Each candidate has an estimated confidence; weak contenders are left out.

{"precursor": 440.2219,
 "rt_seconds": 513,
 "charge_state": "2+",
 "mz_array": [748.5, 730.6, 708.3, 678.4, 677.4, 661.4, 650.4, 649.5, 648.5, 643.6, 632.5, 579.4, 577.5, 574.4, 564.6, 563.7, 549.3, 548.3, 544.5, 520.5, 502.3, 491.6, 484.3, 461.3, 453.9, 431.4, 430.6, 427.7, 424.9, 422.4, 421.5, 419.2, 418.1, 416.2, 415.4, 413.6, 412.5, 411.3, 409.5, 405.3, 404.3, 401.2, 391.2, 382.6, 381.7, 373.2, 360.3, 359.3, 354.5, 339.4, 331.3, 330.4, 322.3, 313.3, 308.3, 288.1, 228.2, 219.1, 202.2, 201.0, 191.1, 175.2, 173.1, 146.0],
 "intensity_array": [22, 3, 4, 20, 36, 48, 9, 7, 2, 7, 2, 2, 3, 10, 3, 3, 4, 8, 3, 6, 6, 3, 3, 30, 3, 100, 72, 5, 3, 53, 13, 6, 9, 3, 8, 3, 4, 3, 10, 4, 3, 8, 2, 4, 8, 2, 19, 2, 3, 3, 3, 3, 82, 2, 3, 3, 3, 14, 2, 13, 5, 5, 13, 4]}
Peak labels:
175.2 y(1)
360.3 y(3)
461.3 y(4)
574.4 y(5)
661.4 y(6)
748.5 y(7)
219.1 b(2)
577.5 b(6)
322.3 y(6)-H2O^2+
730.6 y(7)-H2O
201.0 b(2)-H2O
401.2 b(4)-H2O
502.3 b(5)-H2O
191.1 a(2)
431.4 precursor-H2O^2+
Putative peptide: MSSLTGQR
Estimated confidence: 0.99
Formula: C34H62N12O13S; Bond coverage: 7 of 7; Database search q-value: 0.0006; Neutral mass: 878.429 Da; Order not shown by the fragments: none

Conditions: Species: Magallana gigas. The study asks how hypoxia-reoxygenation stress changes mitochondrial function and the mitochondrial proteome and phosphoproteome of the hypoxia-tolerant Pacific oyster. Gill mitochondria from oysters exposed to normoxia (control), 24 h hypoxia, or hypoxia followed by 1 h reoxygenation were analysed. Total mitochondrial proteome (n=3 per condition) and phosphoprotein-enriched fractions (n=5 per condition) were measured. Recorded for this sample: material: gill mitochondria. Proteolysis: trypsin. Ions fragmented via CID. Fragments were measured at unit resolution, so match them within 0.5 m/z.